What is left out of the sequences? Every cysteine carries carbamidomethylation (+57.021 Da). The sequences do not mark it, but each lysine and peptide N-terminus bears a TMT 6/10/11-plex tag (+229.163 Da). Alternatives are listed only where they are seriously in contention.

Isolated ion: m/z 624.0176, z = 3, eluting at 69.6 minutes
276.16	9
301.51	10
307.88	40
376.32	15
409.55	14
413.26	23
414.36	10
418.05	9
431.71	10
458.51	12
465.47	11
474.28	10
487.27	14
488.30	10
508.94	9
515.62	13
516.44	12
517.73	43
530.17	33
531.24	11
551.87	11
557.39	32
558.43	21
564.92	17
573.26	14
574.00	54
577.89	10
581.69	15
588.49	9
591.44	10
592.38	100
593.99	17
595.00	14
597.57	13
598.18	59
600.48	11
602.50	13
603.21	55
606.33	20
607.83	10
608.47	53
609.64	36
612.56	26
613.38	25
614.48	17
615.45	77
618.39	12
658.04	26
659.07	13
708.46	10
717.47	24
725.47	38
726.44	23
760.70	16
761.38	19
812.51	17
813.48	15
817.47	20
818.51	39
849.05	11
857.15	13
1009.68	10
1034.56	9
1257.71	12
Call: RIDFTPVSPAPSPTR (probable, 95%)
Chemical formula: C81[13C]4H137N22[15N]O24 | Theoretical neutral mass: 1869.0311 Da | Bonds covered: 7 of 14 | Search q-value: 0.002 | Source protein: PABIR family member 2 (PABIR2, Q7Z309) | Organism: Homo sapiens | Measured neutral mass: 1869.031 Da
Fragment assignments:
m/z 276.16: y2
m/z 307.88: b3++
m/z 431.71: b5++
m/z 530.17: b7++
m/z 557.39: y5
m/z 573.26: b8++
m/z 618.39: precursor-H2O+++
m/z 725.47: y7
m/z 726.44: y7 isotope
m/z 761.38: b4
m/z 812.51: y8

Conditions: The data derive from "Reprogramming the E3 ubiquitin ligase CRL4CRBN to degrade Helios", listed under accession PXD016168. Derived from Homo sapiens. Experimental condition: run type: fraction series; strain: Jurkat; material: cells; health: T-cell acute lymphoblastic leukemia cell line; time: 4 hours; tmt channels: vehicle (DMSO) x3, ALV1 1 µM, ALV2 1 µM; fraction: 10. enzyme=trypsin. MS2 spectra: CID, acquired on Orbitrap Fusion Lumos. Fragment tolerance: 0.5 m/z.